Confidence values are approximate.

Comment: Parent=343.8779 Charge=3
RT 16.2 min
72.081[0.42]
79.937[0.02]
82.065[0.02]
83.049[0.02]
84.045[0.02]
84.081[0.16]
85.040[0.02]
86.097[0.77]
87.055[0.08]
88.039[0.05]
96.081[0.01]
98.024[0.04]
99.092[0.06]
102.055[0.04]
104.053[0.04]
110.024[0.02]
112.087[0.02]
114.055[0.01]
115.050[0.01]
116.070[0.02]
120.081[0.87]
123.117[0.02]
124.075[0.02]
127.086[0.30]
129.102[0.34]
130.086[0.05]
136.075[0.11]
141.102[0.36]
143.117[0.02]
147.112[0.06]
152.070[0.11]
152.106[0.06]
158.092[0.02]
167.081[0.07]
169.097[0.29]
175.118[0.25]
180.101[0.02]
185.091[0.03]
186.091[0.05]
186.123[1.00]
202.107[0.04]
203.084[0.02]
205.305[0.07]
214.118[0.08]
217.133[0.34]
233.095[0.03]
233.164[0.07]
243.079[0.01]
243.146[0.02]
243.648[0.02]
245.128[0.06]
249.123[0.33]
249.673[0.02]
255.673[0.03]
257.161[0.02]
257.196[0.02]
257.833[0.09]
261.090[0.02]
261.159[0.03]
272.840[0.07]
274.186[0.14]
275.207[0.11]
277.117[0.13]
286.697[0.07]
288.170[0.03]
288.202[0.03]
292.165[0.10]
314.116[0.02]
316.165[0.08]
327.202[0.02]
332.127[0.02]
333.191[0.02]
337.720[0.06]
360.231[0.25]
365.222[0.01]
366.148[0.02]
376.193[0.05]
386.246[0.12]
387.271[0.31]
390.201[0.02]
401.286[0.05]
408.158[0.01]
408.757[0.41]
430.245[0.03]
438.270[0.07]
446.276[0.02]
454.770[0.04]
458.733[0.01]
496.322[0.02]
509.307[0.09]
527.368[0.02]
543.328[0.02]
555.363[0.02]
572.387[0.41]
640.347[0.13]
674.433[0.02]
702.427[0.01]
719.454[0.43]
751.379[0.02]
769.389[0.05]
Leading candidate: NVPFK(cam)IVR (90%)
Mods: carbamidomethylation on K5 | Monoisotopic mass: 1028.6131 Da | Precursor mass error: -1.2 ppm | Matched intensity: 57% | Bond coverage: 6 of 7 | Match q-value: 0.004 | Protein's organism: Mus musculus
Fragment matches: {"72.081": "Imm-V", "86.097": "Imm-L/I", "87.055": "a1", "112.087": "Imm-R-17", "120.081": "Imm-F", "158.092": "y1-17", "175.118": "y1", "186.123": "a2", "214.118": "b2", "217.133": "int. PF-28", "245.128": "int. PF", "257.161": "y2-17", "272.840": "y6^3+", "274.186": "y2", "286.697": "y4^2+", "333.191": "int. FK(cam)", "360.231": "y5^2+", "387.271": "y3", "408.757": "y6^2+", "430.245": "int. PFK(cam)", "446.276": "int. FK(cam)I", "543.328": "int. PFK(cam)I", "555.363": "y4-17", "572.387": "y4", "702.427": "y5-17", "719.454": "y5"}

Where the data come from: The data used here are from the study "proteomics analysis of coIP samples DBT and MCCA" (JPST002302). The specimen is from Mus musculus. Recorded for this sample: genotype: wild type; treatment: IgG control pull-down. Protein cleavage by trypsin. The peptide ions were fragmented by HCD; the mass spectrometer was Q Exactive.